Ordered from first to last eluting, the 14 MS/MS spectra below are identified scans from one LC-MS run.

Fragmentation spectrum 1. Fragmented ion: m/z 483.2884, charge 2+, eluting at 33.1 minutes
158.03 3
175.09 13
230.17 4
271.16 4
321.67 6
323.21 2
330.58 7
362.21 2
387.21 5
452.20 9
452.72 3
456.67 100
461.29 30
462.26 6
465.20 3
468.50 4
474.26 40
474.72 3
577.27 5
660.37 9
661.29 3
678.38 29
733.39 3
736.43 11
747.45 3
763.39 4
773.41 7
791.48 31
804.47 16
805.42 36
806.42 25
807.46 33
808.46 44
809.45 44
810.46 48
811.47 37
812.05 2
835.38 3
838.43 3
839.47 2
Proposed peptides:
1. (tmtpro)-GGGTTIR (99%)
Modifications: a TMTpro tag on the N-terminus | Precursor mass error: -0.4 ppm | Explained intensity: 23% | Cleavages seen: 4 of 6 | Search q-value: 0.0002 | Protein: Uncharacterized protein (KY5_5092c, A0A291QE77)
Fragment assignments: 158.03 is y1-17, 175.09 is y1, 271.16 is y2-17, 362.21 is b1, 474.26 is p-18(2+), 577.27 is b4, 660.37 is b5-18, 661.29 is b5-18 13C, 678.38 is b5, 763.39 is a6, 773.41 is b6-18, 791.48 is b6

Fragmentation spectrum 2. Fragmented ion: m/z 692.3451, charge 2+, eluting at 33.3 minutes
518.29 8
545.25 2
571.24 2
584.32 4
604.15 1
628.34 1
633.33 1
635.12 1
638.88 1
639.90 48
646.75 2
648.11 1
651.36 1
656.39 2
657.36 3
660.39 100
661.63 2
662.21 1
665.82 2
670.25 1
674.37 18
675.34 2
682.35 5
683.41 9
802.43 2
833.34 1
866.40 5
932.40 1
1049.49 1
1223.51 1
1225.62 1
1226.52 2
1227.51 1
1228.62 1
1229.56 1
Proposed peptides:
1. (tmtpro)-M(ox)VAEDASGQR (90%)
Modifications: a TMTpro tag on the N-terminus and oxidation on M1 | Precursor mass error: -2.0 ppm | Explained intensity: 9% | Cleavages seen: 1 of 9 | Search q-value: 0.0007 | Protein: asparagine synthase (glutamine-hydrolyzing) (KY5_0162c, A0A291Q0G2)
Fragment assignments: 518.29 is y5, 683.41 is p-18(2+), 866.40 is b5

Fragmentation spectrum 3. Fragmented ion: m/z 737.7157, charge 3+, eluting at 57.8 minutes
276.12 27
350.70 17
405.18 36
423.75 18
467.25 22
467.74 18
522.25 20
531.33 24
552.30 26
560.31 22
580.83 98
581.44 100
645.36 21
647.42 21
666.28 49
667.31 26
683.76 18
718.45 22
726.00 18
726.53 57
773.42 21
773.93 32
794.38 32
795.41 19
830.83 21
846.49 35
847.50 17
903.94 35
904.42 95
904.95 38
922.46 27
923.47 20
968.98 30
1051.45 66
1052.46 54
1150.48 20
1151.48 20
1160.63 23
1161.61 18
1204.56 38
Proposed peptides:
1. (tmtpro)-AIASAQSQVEQQNFETR (99%)
Modifications: a TMTpro tag on the N-terminus | Precursor mass error: +0.0 ppm | Explained intensity: 67% | Cleavages seen: 13 of 16 | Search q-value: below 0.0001 | Protein: Protein translocase subunit SecA (secA, A0A291Q9L4)
Fragment assignments: 276.12 is y2, 405.18 is y3, 423.75 is b6(2+), 467.25 is b7(2+), 522.25 is b8-18(2+), 531.33 is b8(2+), 552.30 is y4, 560.31 is b3, 580.83 is b9(2+), 645.36 is b10(2+), 647.42 is b4, 666.28 is y5, 667.31 is y5 13C, 683.76 is y11(2+), 718.45 is b5, 773.42 is b12(2+), 794.38 is y6, 795.41 is y6 13C, 830.83 is b13(2+), 846.49 is b6, 847.50 is b6 13C, 903.94 is b14(2+), 922.46 is y7, 923.47 is y7 13C, 968.98 is b15(2+), 1051.45 is y8, 1052.46 is y8 13C, 1150.48 is y9, 1160.63 is b9, 1161.61 is b9 13C

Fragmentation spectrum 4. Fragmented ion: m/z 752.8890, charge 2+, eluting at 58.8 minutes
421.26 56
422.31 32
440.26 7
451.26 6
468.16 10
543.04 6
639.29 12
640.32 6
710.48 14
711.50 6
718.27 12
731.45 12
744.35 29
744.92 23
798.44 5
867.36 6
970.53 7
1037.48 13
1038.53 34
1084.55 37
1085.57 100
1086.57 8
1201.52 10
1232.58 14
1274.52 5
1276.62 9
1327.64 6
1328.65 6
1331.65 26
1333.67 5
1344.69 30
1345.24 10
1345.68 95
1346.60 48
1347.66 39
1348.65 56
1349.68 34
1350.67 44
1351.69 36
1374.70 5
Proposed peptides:
1. (tmtpro)-YGNASTADFVR (90%)
Modifications: a TMTpro tag on the N-terminus | Precursor mass error: -0.5 ppm | Explained intensity: 18% | Cleavages seen: 4 of 10 | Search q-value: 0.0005 | Protein: Aminopeptidase N (KY5_5634, A0A291QGC1)
Fragment assignments: 421.26 is y3, 440.26 is a1, 468.16 is b1, 639.29 is b3, 640.32 is b3 13C, 710.48 is b4, 711.50 is b4 13C, 1037.48 is y10, 1084.55 is b8

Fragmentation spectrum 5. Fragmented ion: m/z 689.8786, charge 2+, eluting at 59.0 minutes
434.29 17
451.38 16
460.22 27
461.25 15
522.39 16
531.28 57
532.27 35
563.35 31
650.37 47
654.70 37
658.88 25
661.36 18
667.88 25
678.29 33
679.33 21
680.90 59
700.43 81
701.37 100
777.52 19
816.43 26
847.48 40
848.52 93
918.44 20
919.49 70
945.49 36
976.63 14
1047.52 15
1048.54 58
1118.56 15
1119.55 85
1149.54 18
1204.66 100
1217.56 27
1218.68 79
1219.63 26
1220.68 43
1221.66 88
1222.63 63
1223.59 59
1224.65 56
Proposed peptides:
1. (tmtpro)-EELTAAGLDR (99%)
Modifications: a TMTpro tag on the N-terminus | Precursor mass error: +0.1 ppm | Explained intensity: 32% | Cleavages seen: 7 of 9 | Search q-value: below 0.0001 | Protein: GMP synthase [glutamine-hydrolyzing] (guaA, A0ABY3WJW7)
Fragment assignments: 434.29 is b1, 460.22 is y4, 531.28 is y5, 563.35 is b2, 680.90 is p-18(2+), 777.52 is b4, 816.43 is y8, 848.52 is b5, 919.49 is b6, 945.49 is y9, 976.63 is b7, 1204.66 is b9

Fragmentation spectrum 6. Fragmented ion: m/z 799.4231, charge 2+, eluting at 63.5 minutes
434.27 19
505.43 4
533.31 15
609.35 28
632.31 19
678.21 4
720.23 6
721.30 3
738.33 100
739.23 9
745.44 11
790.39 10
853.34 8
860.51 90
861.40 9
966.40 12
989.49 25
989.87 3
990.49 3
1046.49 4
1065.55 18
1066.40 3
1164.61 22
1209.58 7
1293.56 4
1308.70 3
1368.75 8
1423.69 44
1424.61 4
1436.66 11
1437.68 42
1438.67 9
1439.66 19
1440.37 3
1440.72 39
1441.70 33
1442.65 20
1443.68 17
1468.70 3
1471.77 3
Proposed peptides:
1. (tmtpro)-EVVLDEGYVDR (99%)
Modifications: a TMTpro tag on the N-terminus | Precursor mass error: -0.2 ppm | Explained intensity: 68% | Cleavages seen: 10 of 10 | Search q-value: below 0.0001 | Protein: Fumarate hydratase class II (fumC, A0A291QF94)
Fragment assignments: 434.27 is b1, 505.43 is a2, 533.31 is b2, 609.35 is y5, 632.31 is b3, 720.23 is y6-18, 738.33 is y6, 739.23 is y6 13C, 745.44 is b4, 790.39 is p-18(2+), 853.34 is y7, 860.51 is b5, 861.40 is b5 13C, 966.40 is y8, 989.49 is b6, 1046.49 is b7, 1065.55 is y9, 1066.40 is y9 13C, 1164.61 is y10, 1209.58 is b8, 1308.70 is b9, 1423.69 is b10, 1424.61 is b10 13C

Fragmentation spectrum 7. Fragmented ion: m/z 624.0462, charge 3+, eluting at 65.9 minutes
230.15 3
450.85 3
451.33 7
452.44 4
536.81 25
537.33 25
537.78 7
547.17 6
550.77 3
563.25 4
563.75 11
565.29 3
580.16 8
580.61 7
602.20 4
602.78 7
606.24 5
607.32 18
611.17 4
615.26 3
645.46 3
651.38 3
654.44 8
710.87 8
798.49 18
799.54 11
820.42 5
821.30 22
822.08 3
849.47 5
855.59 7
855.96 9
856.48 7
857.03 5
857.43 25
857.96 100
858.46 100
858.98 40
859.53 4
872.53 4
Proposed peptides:
1. (tmtpro)-K(tmtpro)YGDFSLK(tmtpro) (90%)
Modifications: a TMTpro tag on the N-terminus, a TMTpro tag on K1 and a TMTpro tag on K8 | Precursor mass error: -0.7 ppm | Explained intensity: 15% | Cleavages seen: 4 of 7 | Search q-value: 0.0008 | Protein: Glycosyl hydrolase (KY5_7052c, A0A291QJS6)
Fragment assignments: 450.85 is b2(2+), 451.33 is y1, 536.81 is b4(2+), 651.38 is y3, 710.87 is b7(2+), 798.49 is y4, 799.54 is y4 13C, 872.53 is a2

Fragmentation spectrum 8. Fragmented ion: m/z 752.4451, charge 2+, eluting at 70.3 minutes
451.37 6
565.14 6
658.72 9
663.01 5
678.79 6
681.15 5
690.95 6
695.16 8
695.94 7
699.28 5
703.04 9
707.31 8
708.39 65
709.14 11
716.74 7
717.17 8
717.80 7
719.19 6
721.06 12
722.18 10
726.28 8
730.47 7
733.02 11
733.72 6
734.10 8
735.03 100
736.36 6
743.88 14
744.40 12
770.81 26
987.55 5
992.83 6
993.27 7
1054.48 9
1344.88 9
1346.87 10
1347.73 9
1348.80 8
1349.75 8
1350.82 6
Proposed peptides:
1. (tmtpro)-NVYC(cam)VIK(tmtpro) (90%)
Modifications: a TMTpro tag on the N-terminus, carbamidomethylation on C4 and a TMTpro tag on K7 | Precursor mass error: -1.3 ppm | Explained intensity: 4% | Cleavages seen: 1 of 6 | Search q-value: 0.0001 | Protein: 30S ribosomal protein S10 (rpsJ, A0ABY3WJH0)
Fragment assignments: 451.37 is y1, 744.40 is p-17(2+)

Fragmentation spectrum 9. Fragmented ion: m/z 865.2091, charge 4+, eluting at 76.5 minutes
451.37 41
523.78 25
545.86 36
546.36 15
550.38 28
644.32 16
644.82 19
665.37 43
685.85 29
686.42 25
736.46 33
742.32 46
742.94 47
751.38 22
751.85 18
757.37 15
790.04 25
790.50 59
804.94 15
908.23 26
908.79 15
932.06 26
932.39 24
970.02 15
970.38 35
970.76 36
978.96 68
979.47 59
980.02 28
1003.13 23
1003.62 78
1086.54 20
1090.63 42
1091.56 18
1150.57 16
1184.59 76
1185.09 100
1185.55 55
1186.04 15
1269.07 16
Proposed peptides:
1. (tmtpro)-EQHLAYIQTLPSASHC(cam)QVPAWADVK(tmtpro) (90%)
Modifications: a TMTpro tag on the N-terminus, carbamidomethylation on C16 and a TMTpro tag on K25 | Precursor mass error: -1.1 ppm | Explained intensity: 48% | Cleavages seen: 11 of 24 | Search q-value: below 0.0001 | Protein: tRNA-dependent lipid II--amino acid ligase (KY5_4039, A0A291QC39)
Fragment assignments: 451.37 is y1, 523.78 is b6(2+), 545.86 is y7(2+), 550.38 is y2, 644.82 is b8(2+), 665.37 is y3, 736.46 is y4, 757.37 is b17(3+), 790.04 is b18(3+), 804.94 is y19(3+), 908.23 is b21(3+), 932.06 is b22(3+), 970.38 is b23(3+), 978.96 is y15(2+), 1086.54 is y17(2+), 1090.63 is y7, 1091.56 is y7 13C, 1150.57 is y18(2+), 1185.09 is b18(2+), 1269.07 is b20(2+)

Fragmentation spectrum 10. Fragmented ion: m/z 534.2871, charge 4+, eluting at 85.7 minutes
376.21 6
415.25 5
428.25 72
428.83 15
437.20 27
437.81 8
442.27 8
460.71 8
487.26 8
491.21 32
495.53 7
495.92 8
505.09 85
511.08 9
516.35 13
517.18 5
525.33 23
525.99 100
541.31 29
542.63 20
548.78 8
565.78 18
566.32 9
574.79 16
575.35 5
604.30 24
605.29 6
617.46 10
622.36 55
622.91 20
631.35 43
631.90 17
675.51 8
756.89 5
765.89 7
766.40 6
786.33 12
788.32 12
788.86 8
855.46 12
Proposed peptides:
1. (tmtpro)-HVPEFFSLPTAIDNSR (99%)
Modifications: a TMTpro tag on the N-terminus | Precursor mass error: +0.6 ppm | Explained intensity: 34% | Cleavages seen: 7 of 15 | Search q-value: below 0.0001 | Protein: Phosphoserine aminotransferase (serC, A0A291QAX7)
Fragment assignments: 376.21 is y3, 437.20 is y8(2+), 442.27 is b1, 491.21 is y4, 541.31 is b2, 574.79 is b7(2+), 604.30 is y5, 605.29 is y5 13C, 622.36 is b8-18(2+), 631.35 is b8(2+), 675.51 is y6 or y12-18(2+), 756.89 is b11-18(2+), 765.89 is b11(2+)

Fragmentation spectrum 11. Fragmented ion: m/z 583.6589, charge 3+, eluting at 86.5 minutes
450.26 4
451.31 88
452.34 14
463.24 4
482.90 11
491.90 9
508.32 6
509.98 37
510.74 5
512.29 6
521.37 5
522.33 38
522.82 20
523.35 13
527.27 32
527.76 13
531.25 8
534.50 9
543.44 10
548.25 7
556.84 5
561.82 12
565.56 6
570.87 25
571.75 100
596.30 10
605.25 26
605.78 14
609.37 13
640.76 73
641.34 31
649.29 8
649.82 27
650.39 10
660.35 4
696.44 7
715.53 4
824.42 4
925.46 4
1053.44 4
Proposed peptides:
1. (tmtpro)-WFWTGASSAK(tmtpro) (98%)
Modifications: a TMTpro tag on the N-terminus and a TMTpro tag on K10 | Precursor mass error: +0.3 ppm | Explained intensity: 52% | Cleavages seen: 5 of 9 | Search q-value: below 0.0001 | Protein: SHOCT domain-containing protein (KY5_2454, A0A291Q792)
Fragment assignments: 451.31 is y1, 452.34 is y1 13C, 482.90 is b5-18(2+), 491.90 is b5(2+), 522.33 is y2, 527.27 is b6(2+), 561.82 is b7-18(2+), 570.87 is b7(2+), 605.25 is b8-18(2+), 609.37 is y3, 640.76 is b9-18(2+), 649.82 is b9(2+), 696.44 is y4, 1053.44 is b6

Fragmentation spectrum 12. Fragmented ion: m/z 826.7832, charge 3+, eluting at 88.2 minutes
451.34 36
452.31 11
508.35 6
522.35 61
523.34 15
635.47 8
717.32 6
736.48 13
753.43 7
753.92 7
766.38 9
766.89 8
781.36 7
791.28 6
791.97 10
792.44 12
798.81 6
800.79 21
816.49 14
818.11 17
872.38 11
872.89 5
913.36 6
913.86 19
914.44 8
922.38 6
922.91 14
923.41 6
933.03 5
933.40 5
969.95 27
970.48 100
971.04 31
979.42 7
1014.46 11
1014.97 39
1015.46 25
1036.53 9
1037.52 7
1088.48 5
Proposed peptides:
1. (tmtpro)-GGGQIVGYSDLDEFTLAK(tmtpro) (90%)
Modifications: a TMTpro tag on the N-terminus and a TMTpro tag on K18 | Precursor mass error: -0.9 ppm | Explained intensity: 43% | Cleavages seen: 7 of 17 | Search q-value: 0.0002 | Protein: histidine kinase (KY5_5035c, A0A291QF18)
Fragment assignments: 451.34 is y1, 452.31 is y1 13C, 522.35 is y2, 523.34 is y2 13C, 635.47 is y3, 717.32 is b5, 736.48 is y4, 816.49 is b6, 872.38 is b14(2+) or y13-18(2+), 922.91 is b15(2+), 969.95 is b16-18(2+), 1014.97 is b17(2+), 1036.53 is b8, 1037.52 is b8 13C

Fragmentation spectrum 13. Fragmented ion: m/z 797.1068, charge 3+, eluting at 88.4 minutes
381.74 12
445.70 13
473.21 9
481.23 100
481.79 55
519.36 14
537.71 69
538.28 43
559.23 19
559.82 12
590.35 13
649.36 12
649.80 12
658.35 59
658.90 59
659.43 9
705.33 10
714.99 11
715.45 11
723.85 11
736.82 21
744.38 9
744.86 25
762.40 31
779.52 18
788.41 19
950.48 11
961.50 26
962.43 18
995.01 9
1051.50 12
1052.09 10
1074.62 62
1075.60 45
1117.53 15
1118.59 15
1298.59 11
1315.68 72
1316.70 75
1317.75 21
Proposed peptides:
1. (tmtpro)-TIADGQALPTPGEITFAINR (90%)
Modifications: a TMTpro tag on the N-terminus | Precursor mass error: +0.5 ppm | Explained intensity: 52% | Cleavages seen: 10 of 19 | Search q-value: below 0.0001 | Protein: threonine ammonia-lyase (KY5_0977, A0A291Q3D2)
Fragment assignments: 381.74 is b5(2+), 445.70 is b6(2+), 473.21 is y4, 481.23 is b7(2+), 519.36 is b2, 559.23 is y10(2+), 590.35 is b3, 649.36 is y12-18(2+), 658.35 is y12(2+), 714.99 is y13(2+), 744.38 is b5-18, 762.40 is b5, 961.50 is b7, 962.43 is b7 13C, 995.01 is b17(2+), 1051.50 is b18(2+), 1074.62 is b8, 1075.60 is b8 13C, 1117.53 is y10, 1315.68 is y12

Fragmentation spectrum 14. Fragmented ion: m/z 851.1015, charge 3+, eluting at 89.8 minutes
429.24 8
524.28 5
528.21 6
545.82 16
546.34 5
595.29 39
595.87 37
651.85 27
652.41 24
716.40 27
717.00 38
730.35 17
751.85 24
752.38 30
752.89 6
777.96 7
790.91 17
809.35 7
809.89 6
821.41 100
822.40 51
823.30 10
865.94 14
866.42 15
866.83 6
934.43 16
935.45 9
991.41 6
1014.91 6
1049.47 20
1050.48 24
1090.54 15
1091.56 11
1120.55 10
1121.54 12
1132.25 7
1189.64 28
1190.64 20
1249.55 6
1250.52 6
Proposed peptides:
1. (tmtpro)-DQASGLDVVLEADLPAEAYDR (90%)
Modifications: a TMTpro tag on the N-terminus | Precursor mass error: +2.1 ppm | Explained intensity: 66% | Cleavages seen: 10 of 20 | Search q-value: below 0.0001 | Protein: Uncharacterized protein (KY5_6299c, A0A291QIG5)
Fragment assignments: 524.28 is y4, 545.82 is b8(2+), 595.29 is b9(2+), 651.85 is b10(2+), 716.40 is b11(2+), 752.38 is b12(2+), 809.35 is b13(2+), 821.41 is y7, 822.40 is y7 13C, 866.42 is b14(2+), 934.43 is y8, 935.45 is y8 13C, 991.41 is b7, 1049.47 is y9, 1050.48 is b18(2+), 1090.54 is b8, 1091.56 is b8 13C, 1120.55 is y10, 1189.64 is b9, 1190.64 is b9 13C, 1249.55 is y11, 1250.52 is y11 13C

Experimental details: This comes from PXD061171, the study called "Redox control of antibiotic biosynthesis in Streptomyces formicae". The sample was sourced from Streptomyces formicae. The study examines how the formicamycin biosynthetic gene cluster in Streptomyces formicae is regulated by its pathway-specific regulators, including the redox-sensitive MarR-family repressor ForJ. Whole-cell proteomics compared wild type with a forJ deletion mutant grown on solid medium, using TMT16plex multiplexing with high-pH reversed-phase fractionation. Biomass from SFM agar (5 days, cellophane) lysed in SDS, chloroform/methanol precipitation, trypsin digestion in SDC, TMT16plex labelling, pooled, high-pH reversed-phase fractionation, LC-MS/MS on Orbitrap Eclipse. Protease: trypsin. How were the spectra acquired? On Orbitrap Eclipse, using CID. Fragments were measured at unit resolution, so match them within 0.5 m/z.